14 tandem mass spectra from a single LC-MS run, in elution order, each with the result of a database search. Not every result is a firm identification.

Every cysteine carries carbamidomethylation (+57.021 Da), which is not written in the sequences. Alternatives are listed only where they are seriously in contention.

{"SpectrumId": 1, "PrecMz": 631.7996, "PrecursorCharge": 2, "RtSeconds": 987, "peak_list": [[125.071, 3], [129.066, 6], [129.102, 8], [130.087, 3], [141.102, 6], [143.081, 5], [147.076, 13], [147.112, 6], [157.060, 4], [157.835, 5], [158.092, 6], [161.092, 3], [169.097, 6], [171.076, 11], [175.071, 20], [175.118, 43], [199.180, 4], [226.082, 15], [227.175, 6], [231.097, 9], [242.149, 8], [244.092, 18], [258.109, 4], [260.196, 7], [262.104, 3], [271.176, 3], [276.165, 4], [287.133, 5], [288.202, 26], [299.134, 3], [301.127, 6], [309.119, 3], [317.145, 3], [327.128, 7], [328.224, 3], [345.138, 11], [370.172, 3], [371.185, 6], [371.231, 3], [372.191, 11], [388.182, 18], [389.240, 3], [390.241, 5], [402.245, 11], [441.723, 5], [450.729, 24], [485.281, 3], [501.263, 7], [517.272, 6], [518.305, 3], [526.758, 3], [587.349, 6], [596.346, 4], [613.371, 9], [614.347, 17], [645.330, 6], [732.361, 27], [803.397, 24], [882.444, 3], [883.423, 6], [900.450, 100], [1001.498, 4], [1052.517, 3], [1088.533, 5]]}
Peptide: SSSTPASQN[Deamidated]NLR
How sure: 80%
Competing matches: SSSTPASQNN[Deamidated]LR, probability 20%
The fragments leave the site open.
Neutral mass: 1261.585 Da
Fragment matches (first sequence):
900.450,y8
175.118,y1
732.361,y6
288.202,y2
450.729,y8++
803.397,y7
175.071,b2
244.092,b3-H2O
147.076,a2
345.138,b4-H2O
402.245,y3
169.097,PA internal
883.423,y8-NH3
517.272,y4
141.102,PA-CO internal
158.092,y1-NH3
645.330,y5
1088.533,y10
287.133,ASQ internal
441.723,y8-H2O++
157.060,b2-H2O
1001.498,y9
882.444,y8-H2O
271.176,y2-NH3
262.104,b3

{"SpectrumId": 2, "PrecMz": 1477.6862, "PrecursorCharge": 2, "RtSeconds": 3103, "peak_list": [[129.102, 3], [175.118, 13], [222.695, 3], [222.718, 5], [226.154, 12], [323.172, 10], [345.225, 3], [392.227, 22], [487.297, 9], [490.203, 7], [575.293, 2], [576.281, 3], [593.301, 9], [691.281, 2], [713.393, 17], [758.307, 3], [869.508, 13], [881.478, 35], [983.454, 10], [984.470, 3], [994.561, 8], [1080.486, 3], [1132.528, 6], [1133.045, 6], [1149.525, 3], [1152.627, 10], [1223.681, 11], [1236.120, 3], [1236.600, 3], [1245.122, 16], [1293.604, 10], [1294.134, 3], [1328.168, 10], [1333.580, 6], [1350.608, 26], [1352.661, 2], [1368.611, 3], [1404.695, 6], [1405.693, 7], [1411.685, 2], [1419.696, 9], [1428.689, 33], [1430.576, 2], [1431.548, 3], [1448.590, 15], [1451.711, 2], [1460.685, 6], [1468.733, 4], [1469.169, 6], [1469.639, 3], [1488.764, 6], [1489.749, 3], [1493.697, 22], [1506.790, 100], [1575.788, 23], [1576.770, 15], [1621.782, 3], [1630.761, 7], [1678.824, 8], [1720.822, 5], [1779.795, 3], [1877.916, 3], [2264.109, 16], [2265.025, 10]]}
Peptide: NSPS[Phospho]PKPMGTAQGDPGEAGTLPAPEAAGIR
How sure: 75%
Competing matches: NS[Phospho]PSPKPMGTAQGDPGEAGTLPAPEAAGIR, probability 20%
The fragments leave the site open.
Neutral mass: 2953.358 Da
Fragment matches (first sequence):
1506.790,y16
881.478,y9
1428.689,precursor-H3PO4++
1350.608,b14-H3PO4
713.393,y7
2264.109,y24
1245.122,y26++
1448.590,b14
175.118,y1
226.154,PK internal
1223.681,y13
1328.168,y28-H3PO4++
1152.627,y12
487.297,y5
593.301,b6-H3PO4
994.561,y10
1678.824,y18
490.203,PS[Phospho]PK internal
1333.580,b13
1488.764,y16-H2O
1469.169,precursor-NH3++
1236.600,y26-NH3++
1431.548,b14-NH3
1236.120,y26-H2O++
1877.916,y20
1489.749,y16-NH3
345.225,y3
691.281,b6
1430.576,b14-H2O
1411.685,y29-H2O++

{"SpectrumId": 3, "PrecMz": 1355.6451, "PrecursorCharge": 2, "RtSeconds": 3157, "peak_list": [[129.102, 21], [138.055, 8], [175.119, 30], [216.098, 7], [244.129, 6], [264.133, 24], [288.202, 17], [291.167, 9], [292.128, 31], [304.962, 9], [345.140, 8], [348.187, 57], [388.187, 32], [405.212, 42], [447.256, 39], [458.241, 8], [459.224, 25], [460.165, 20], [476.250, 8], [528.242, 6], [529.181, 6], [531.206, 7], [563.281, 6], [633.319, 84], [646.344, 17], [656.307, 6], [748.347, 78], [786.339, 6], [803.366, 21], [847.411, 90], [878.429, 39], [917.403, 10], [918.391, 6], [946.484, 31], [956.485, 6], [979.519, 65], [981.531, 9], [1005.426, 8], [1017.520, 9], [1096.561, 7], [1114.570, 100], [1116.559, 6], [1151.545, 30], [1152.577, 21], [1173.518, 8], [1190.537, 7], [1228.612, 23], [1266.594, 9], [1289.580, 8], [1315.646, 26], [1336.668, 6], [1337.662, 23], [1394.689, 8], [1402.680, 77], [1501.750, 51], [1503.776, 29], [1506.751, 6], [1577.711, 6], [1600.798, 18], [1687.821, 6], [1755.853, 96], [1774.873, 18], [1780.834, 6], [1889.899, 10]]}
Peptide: QYLASQEDSSVVSSNPAVVN[Deamidated]GEVGGSK at M+1
How sure: 90%
Neutral mass: 2709.276 Da (M+1 peak)
Fragment matches:
1114.570,y12
847.411,y9
633.319,y7
748.347,y8
1402.680,y15
348.187,y4
1501.750,y16
405.212,b3
447.256,y5
388.187,b3-NH3
292.128,b2
946.484,y10
1315.646,y14
459.224,b4-NH3
264.133,a2
1228.612,y13
129.102,y1-H2O
460.165,SQED internal
1600.798,y17
1774.873,y19
917.403,b8-H2O
1889.899,y20
1017.520,y11
291.167,y3
1005.426,b9-NH3
458.241,b4-H2O
345.140,SQE internal
476.250,b4
1096.561,y12-H2O
216.098,SQ internal
1190.537,b11-H2O
918.391,b8-NH3
1577.711,b15-H2O
563.281,b5

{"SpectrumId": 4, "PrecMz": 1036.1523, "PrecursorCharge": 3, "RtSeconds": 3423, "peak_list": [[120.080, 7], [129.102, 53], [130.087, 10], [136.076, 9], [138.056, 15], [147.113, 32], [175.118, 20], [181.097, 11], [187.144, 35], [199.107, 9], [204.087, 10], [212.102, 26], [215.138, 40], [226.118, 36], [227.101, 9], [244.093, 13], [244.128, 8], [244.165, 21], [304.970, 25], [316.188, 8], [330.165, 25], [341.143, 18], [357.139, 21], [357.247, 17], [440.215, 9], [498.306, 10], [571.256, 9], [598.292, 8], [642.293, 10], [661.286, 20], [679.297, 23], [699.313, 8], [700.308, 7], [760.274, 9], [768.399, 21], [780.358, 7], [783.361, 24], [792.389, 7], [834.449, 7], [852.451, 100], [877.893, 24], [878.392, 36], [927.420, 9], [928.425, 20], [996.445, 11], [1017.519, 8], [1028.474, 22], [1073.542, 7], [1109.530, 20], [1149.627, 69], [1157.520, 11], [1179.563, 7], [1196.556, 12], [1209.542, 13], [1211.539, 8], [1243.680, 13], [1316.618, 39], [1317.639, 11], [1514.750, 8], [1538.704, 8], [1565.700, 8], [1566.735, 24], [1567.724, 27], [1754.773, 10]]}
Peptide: VPQDMAGPEALSPNMCQEPTVPQEHTLK at M+2
How sure: 90%
Neutral mass: 3105.435 Da (M+2 peak)
Fragment matches:
852.451,y7
1149.627,y10
129.102,y1-H2O
226.118,AGP internal
147.113,y1
1109.530,b11
341.143,PQD internal
1196.556,b12
996.445,b10
642.293,b6
498.306,y4
130.087,y1-NH3
440.215,b4
571.256,b5
760.274,PNMCQE internal
699.313,b7
1538.704,b15
834.449,y7-H2O

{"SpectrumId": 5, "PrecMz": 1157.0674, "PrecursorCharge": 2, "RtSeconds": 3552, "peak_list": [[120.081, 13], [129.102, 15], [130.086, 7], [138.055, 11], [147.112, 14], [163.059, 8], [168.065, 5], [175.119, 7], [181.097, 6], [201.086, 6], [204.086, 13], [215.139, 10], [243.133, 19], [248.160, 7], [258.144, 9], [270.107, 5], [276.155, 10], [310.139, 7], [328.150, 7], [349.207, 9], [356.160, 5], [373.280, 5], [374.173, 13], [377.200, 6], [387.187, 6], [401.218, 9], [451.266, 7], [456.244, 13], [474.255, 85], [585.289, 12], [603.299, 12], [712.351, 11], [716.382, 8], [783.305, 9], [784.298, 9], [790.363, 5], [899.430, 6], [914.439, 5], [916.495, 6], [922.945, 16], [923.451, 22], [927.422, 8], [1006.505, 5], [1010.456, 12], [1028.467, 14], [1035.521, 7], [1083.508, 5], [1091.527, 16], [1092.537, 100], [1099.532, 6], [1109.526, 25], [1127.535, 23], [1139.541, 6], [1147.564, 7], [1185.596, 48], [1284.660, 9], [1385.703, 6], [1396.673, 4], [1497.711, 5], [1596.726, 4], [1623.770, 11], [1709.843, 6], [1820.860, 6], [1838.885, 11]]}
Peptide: ELMLTSDHTVPGDTVLEPTEK at M+1
How sure: 99%
Neutral mass: 2312.120 Da (M+1 peak)
Fragment matches:
474.255,y4
1185.596,y11
1109.526,b10-H2O
1127.535,b10
243.133,b2
129.102,y1-H2O
1028.467,b9
147.112,y1
456.244,y4-H2O
374.173,b3
603.299,y5
585.289,y5-H2O
1010.456,b9-H2O
1838.885,b17
215.139,a2
276.155,y2
258.144,y2-H2O
1284.660,y12
716.382,y6
927.422,b8
1147.564,precursor-H2O++
328.150,EPT internal
310.139,EPT-H2O internal
1035.521,y19++
130.086,y1-NH3
377.200,y3
1385.703,y13
916.495,y8
1709.843,b16
899.430,a8
1820.860,b17-H2O
1497.711,b14
356.160,b3-H2O
270.107,PGD internal
790.363,b7
1083.508,b20++
1596.726,b15

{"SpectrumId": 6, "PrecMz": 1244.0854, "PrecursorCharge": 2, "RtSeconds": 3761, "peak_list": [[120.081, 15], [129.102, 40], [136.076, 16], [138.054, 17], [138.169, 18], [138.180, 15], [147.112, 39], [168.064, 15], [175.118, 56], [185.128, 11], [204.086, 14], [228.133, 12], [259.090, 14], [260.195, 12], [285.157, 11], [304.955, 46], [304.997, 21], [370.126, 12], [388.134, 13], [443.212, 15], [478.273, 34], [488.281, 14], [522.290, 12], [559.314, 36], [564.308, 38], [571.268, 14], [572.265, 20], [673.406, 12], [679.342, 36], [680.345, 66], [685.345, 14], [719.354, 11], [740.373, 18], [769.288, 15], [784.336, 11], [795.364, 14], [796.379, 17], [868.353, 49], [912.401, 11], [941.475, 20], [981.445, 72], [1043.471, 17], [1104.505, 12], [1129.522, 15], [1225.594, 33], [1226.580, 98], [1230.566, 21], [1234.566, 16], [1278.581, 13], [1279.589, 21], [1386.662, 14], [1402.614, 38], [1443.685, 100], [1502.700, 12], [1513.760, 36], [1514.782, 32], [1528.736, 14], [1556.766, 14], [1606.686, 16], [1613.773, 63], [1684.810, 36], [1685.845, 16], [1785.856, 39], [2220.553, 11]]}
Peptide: LAEEEETAGLGGVTGSGSFFREDK at M+1
How sure: 99%
Neutral mass: 2486.156 Da (M+1 peak)
Fragment matches:
1443.685,y14
1613.773,y16
129.102,y1-H2O
147.112,y1
1785.856,y18
1684.810,y17
1230.566,y11
572.265,b5
1043.471,b10
1234.566,precursor-H2O++
443.212,b4
120.081,F immonium
1129.522,y10
1386.662,y13
1556.766,y15
388.134,EEE internal
228.133,GLG internal
370.126,EEE-H2O internal
1104.505,b22-NH3++
912.401,b9-H2O
784.336,b7-H2O
185.128,b2
285.157,GLGG internal

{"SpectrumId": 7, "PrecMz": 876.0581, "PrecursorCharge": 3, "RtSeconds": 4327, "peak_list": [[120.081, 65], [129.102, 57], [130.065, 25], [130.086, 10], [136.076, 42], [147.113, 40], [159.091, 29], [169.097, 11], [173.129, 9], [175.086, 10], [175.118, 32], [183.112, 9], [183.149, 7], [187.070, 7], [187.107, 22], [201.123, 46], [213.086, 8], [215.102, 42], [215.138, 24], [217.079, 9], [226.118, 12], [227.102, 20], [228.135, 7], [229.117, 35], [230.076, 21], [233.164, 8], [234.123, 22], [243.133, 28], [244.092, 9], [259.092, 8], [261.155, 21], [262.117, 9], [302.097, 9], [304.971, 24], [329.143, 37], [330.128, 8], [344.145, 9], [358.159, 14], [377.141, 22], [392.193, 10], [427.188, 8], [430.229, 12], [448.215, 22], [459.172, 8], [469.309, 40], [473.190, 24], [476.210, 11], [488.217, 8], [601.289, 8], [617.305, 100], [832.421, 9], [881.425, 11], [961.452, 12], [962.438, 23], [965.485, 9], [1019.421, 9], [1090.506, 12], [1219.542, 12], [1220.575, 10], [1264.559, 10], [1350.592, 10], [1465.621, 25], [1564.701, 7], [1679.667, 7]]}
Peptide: VDNFLDLEDVDMEEESKPQMNK at M+1
How sure: 99%
Neutral mass: 2625.152 Da (M+1 peak)
Fragment matches:
617.305,y5
120.081,F immonium
129.102,y1-H2O
215.102,b2
147.113,y1
329.143,b3
1465.621,y12
448.215,a4
377.141,DNF internal
187.107,a2
261.155,y2
358.159,DLE internal
1090.506,y9
1219.542,y10
961.452,y8
476.210,b4
1350.592,y11
130.086,y1-NH3
392.193,y3
344.145,EDV internal
832.421,y7
601.289,y10-H2O++
330.128,DVD internal
459.172,EDVD internal
1564.701,y13

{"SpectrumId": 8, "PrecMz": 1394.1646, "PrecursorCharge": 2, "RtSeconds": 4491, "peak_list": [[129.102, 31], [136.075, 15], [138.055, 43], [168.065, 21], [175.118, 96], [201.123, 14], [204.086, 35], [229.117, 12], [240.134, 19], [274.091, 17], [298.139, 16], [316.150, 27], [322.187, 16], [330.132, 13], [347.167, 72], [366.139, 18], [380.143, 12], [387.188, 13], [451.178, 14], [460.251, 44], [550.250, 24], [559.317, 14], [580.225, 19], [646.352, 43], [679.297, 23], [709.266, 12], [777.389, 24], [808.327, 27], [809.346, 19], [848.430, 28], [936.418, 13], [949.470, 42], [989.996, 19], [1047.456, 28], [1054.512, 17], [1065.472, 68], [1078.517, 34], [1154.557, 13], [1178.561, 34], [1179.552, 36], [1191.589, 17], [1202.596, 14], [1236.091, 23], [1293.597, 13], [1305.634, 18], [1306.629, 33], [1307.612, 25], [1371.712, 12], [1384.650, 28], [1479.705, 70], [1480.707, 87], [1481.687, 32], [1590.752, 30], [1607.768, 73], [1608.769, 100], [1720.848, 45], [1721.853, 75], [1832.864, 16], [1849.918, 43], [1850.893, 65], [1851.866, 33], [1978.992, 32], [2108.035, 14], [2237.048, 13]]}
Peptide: VTDYAEEKEIQ[Deamidated]SSNLETAMSVIGDR at M+1
How sure: 60%
Competing matches: VTDYAEEKEIQSSN[Deamidated]LETAMSVIGDR at M+1, probability 25%
Neutral mass: 2786.315 Da (M+1 peak)
Fragment matches (first sequence):
1608.769,y15
175.118,y1
1480.707,y14 isotope
1721.853,y16
347.167,y3
1479.705,y14
1065.472,b9
1850.893,y17
460.251,y4
646.352,y6
949.470,y9
1178.561,b10
1078.517,y10
1306.629,y12 isotope
1978.992,y18
1481.687,b13
1590.752,y15-H2O
1384.650,precursor-H2O++
848.430,y8
1047.456,b9-H2O
316.150,b3
808.327,b7
1307.612,b11
550.250,b5
777.389,y7
679.297,b6
1236.091,y22++
989.996,y18++
1305.634,y12
1191.589,y11
1054.512,y19++
1832.864,y17-H2O
298.139,b3-H2O
136.075,Y immonium
201.123,b2
559.317,y5
2108.035,y19
451.178,TDYA internal
330.132,AEE internal
2237.048,y20
387.188,EEK internal
1293.597,y23++
936.418,b8
1154.557,y21++
380.143,TDY internal

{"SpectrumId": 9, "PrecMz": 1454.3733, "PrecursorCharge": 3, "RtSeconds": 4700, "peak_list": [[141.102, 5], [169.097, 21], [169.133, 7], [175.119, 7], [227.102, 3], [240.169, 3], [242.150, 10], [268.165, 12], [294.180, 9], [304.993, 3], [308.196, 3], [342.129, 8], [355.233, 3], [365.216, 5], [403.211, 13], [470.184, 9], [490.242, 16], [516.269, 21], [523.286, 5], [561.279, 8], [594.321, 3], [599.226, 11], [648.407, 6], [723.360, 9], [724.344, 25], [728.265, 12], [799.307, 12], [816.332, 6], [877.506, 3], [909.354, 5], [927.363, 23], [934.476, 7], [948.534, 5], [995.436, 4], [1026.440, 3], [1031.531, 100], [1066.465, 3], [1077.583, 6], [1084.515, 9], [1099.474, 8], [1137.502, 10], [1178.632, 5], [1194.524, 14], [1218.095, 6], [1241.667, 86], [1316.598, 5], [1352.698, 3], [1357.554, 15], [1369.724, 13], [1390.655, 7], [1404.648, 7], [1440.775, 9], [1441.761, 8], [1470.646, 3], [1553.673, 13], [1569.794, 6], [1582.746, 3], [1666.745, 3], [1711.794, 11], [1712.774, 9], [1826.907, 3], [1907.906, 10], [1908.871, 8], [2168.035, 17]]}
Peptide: LQLPPVTQAETCDEEP[Oxidation]VPAVPEDQEEAQPLPPIYASPMR at M+3
How sure: 40%
Competing matches: LQLPPVTQAETCDEEPVP[Oxidation]AVPEDQEEAQPLPPIYASPMR at M+3, probability 15%; something else, probability 45%
The fragments leave the site open.
Neutral mass: 4360.098 Da (M+3 peak)
Fragment matches (first sequence):
1031.531,y9
1241.667,y11
724.344,y6
516.269,y9++
169.097,PA internal
2168.035,y19
490.242,y4
403.211,y3
1369.724,y12
268.165,VPA internal
599.226,PEDQE internal
1711.794,b15
242.150,b2
1440.775,y13
294.180,PPV internal
1084.515,y19++
470.184,PEDQ internal
561.279,y5
342.129,PED internal
175.119,y1
934.476,y8
1569.794,y14
1218.095,y22++
648.407,b6
1077.583,b10
523.286,PPVTQ internal
365.216,PAVP internal
141.102,PA-CO internal
1178.632,b11
594.321,PPVTQA internal
1826.907,y16
355.233,b3
227.102,PE internal
1582.746,b14
877.506,b8
1352.698,y12-NH3
308.196,LPP internal

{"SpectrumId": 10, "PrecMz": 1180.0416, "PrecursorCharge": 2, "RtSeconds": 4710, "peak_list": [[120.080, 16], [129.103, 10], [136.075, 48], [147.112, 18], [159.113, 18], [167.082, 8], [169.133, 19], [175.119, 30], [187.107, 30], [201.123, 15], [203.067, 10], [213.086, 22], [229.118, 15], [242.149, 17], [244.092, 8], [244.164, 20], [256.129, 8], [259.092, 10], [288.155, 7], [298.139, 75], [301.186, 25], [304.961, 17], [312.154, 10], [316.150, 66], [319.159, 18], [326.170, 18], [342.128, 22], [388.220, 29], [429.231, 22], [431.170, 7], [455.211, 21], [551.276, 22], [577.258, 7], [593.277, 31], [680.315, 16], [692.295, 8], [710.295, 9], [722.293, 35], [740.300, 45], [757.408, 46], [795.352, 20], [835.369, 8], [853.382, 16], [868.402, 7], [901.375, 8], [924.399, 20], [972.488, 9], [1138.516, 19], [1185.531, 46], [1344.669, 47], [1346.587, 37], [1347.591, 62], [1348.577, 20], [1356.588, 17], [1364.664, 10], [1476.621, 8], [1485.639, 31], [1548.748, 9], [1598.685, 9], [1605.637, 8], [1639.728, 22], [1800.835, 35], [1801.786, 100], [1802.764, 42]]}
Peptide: DSILQPVEEPMSYGNIMYDR at M+2
How sure: 55%
Competing matches: DSILQPVEEPMSYGN[Deamidated]IMYDR at M+1, probability 10%; something else, probability 35%
A deamidated peptide is hard to tell from a heavier isotope of the unmodified one.
Neutral mass: 2358.069 Da (M+2 peak)
Fragment matches (first sequence):
298.139,b3-H2O
316.150,b3
1347.591,y11 isotope
136.075,Y immonium
1346.587,y11
175.119,y1
429.231,b4
455.211,PVEE internal
326.170,PVE internal
203.067,b2
288.155,a3
868.402,y7

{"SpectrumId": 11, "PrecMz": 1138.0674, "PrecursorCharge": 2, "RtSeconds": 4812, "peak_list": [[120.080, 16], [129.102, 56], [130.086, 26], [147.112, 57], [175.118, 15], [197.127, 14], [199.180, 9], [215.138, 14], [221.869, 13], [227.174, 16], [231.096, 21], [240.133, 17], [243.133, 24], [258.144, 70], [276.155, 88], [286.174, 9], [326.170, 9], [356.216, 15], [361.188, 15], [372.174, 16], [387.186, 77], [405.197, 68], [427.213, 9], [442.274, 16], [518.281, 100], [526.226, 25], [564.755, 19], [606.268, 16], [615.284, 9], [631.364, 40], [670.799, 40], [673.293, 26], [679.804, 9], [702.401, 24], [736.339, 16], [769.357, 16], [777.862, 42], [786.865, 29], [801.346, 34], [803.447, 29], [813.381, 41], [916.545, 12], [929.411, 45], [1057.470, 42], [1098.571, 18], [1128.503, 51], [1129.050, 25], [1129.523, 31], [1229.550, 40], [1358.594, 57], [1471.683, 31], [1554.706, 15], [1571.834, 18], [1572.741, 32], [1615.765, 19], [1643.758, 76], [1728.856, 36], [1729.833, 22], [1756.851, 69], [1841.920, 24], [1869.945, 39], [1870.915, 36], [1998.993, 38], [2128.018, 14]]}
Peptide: ETQLRAECARQTQLALEEK at M+1
How sure: 50%
Competing matches: ETQLRAECARQ[Deamidated]TQLALEEK, probability 5%; ETQLRAECARQTQ[Deamidated]LALEEK, probability 5%; ETQ[Deamidated]LRAECARQTQLALEEK, probability 5%; something else, probability 35%
A deamidated peptide is hard to tell from a heavier isotope of the unmodified one.
Neutral mass: 2274.120 Da (M+1 peak)
Fragment matches (first sequence):
518.281,y4
276.155,y2
387.186,y3-H2O
258.144,y2-H2O
1756.851,b15
405.197,y3
147.112,y1
129.102,y1-H2O
777.862,b13-H2O++
1869.945,b16
1998.993,b17
1572.741,b13
130.086,y1-NH3
1129.050,precursor-NH3++
702.401,y6
231.096,b2
372.174,LEE internal
2128.018,b18

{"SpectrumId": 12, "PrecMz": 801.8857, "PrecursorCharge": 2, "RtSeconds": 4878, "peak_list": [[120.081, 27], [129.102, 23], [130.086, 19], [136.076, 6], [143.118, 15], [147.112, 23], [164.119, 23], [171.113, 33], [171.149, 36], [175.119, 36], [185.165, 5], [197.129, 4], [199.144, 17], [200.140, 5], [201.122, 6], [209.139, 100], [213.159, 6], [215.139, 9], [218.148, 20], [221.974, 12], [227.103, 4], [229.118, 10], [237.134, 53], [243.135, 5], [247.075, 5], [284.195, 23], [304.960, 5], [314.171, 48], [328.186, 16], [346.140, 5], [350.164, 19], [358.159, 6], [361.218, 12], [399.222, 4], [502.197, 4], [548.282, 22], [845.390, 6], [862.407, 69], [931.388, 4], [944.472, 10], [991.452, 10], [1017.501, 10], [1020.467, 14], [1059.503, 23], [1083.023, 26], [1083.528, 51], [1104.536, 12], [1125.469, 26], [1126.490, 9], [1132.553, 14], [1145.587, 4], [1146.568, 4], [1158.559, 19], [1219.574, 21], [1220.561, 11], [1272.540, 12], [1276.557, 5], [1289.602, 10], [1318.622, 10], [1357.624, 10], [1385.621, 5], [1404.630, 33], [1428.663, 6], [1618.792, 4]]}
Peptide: VVDMVDVTEDFLAK + a sodium ion in place of a proton (+21.982 Da) (site open)
How sure: 90%
Neutral mass: 1601.757 Da
Fragment matches:
314.171,b3
171.149,a2
1404.630,y12
120.081,F immonium
1125.469,b10
129.102,y1-H2O
147.112,y1
1059.503,y9
218.148,y2
130.086,y1-NH3
1158.559,y10
199.144,b2
1272.540,b11
1357.624,a12
1289.602,y11
944.472,y8
845.390,y7
201.122,y2-NH3
1385.621,b12
200.140,y2-H2O
346.140,VDM internal

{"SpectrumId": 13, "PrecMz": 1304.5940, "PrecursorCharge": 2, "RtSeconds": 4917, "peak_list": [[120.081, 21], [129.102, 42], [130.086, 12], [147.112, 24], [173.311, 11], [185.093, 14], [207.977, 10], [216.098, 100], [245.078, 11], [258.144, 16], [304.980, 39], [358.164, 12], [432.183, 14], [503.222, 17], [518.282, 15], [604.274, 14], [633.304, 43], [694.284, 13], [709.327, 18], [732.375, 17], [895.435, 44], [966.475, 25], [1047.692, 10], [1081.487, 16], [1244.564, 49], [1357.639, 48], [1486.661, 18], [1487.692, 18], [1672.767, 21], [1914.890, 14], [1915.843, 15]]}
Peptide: TNFSATANQWEIYDAYVDELEK at M+1
How sure: 98%
Neutral mass: 2607.173 Da (M+1 peak)
Fragment matches:
216.098,b2
1244.564,y10
1357.639,y11
895.435,y7
633.304,y5
129.102,y1-H2O
966.475,y8
147.112,y1
120.081,F immonium
1672.767,y13
503.222,b5-H2O
732.375,y6
1081.487,y9
258.144,y2-H2O
518.282,y4
604.274,b6-H2O
1914.890,y15
432.183,b4-H2O
130.086,y1-NH3
245.078,DE internal

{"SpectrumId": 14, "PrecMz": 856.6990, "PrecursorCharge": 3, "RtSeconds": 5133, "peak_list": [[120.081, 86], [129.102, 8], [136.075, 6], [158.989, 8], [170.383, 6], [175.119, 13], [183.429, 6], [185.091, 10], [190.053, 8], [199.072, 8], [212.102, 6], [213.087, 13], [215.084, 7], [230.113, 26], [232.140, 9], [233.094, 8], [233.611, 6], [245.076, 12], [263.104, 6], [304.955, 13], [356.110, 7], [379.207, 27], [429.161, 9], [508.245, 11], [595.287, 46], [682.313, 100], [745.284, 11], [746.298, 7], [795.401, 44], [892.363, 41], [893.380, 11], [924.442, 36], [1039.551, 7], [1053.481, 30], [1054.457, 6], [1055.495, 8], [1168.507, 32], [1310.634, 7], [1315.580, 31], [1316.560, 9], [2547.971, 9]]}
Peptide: DPDTSTQFMTQFDEELSSEFGR at M+1
How sure: 99%
Neutral mass: 2567.075 Da (M+1 peak)
Fragment matches:
682.313,y6
120.081,F immonium
595.287,y5
795.401,y7
892.363,b8
924.442,y8
1168.507,y10
1315.580,y11
1053.481,y9
379.207,y3
230.113,TQ internal
175.119,y1
213.087,b2
245.076,DE internal
508.245,y4
185.091,a2
429.161,b4
232.140,y2
233.094,MT internal
215.084,MT-H2O internal
212.102,TQ-H2O internal
263.104,FD internal

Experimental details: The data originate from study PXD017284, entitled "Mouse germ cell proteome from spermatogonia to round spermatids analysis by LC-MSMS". This one is from Mus musculus. Sample details: material: male germ cells; time: round spermatids; fraction: fraction 1. Enzyme: trypsin. Instrument: Q Exactive HF, HCD.